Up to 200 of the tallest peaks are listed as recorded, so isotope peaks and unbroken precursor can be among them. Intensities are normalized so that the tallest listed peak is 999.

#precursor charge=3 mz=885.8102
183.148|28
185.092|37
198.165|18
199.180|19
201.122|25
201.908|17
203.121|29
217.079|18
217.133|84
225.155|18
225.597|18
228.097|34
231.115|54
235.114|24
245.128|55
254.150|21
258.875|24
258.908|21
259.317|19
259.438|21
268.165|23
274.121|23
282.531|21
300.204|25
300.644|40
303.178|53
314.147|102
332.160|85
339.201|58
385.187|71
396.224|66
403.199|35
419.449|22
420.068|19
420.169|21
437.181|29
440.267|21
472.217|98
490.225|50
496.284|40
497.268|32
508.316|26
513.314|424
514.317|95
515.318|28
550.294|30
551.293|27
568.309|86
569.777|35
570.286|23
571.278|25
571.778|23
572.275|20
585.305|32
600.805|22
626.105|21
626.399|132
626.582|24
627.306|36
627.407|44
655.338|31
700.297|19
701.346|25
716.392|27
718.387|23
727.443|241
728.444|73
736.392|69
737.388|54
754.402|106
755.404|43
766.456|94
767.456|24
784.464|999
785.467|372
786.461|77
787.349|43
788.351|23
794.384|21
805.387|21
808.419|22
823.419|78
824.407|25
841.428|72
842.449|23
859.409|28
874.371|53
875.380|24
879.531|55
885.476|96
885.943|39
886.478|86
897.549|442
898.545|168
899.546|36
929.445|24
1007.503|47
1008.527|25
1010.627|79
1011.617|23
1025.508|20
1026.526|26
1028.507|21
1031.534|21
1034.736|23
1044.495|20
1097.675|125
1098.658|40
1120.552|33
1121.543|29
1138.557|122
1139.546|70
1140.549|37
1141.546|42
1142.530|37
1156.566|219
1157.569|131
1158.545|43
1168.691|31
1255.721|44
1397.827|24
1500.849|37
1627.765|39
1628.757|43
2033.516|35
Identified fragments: SP internal = 185.092 | SL internal = 201.122 | PF-CO internal = 217.133 | PF internal = 245.128 | b3 = 268.165 | y3 = 303.178 | PFS-H2O internal = 314.147 | PFS internal = 332.160 | PLQ internal = 339.201 | b4 = 396.224 | PFSA internal = 403.199 | y9-H2O²⁺ = 440.267 | PFSAS internal = 490.225 | y5-NH3 = 496.284 | b5 = 497.268 | y5 = 513.314 | y5+i = 514.317 | y5+2i = 515.318 | b6-H2O = 550.294 | b6 = 568.309 | y6 = 626.399 | y6+i = 627.407 | b7 = 655.338 | y7 = 727.443 | y7+i = 728.444 | b8-H2O = 736.392 | b8 = 754.402 | b8+i = 755.404 | y8-H2O = 766.456 | y8-H2O+i = 767.456 | y8 = 784.464 | y8+i = 785.467 | b9-H2O = 823.419 | b9-NH3 = 824.407 | b9 = 841.428 | y9-H2O = 879.531 | y9 = 897.549 | y9+i = 898.545 | y9+2i = 899.546 | b11-H2O = 1007.503 | y10 = 1010.627 | b11 = 1025.508 | y11 = 1097.675 | b12-H2O = 1138.557 | b12-NH3 = 1139.546 | b12-NH3+i = 1140.549 | b12-NH3+2i = 1141.546 | b12 = 1156.566 | b12+i = 1157.569 | y12 = 1168.691 | y13 = 1255.721 | b17-H2O = 1627.765 | b17-H2O+i = 1628.757
Suggested sequence: GPLQTASVSPSMPFSASLLGTLPIGAR
Confidence: 99%
Other candidates: none
PTMs: none
Precursor mass error: -0.5 ppm
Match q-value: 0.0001
From protein: Zinc finger CCCH domain-containing protein 7A (ZC3H7A, Q8IWR0)
Species: Homo sapiens
Order not shown by the fragments: G1-L3, P10-S11, P13-F14, P23-I24, G25-R27

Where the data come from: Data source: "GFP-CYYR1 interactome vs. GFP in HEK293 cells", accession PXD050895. The sample was sourced from Homo sapiens. Conditions of this sample: strain: HEK293; material: cell lysate; extract: GFP-Trap affinity pull-down. Cleavage enzyme: trypsin. The peptide ions were fragmented by HCD; the mass spectrometer was Q Exactive HF-X.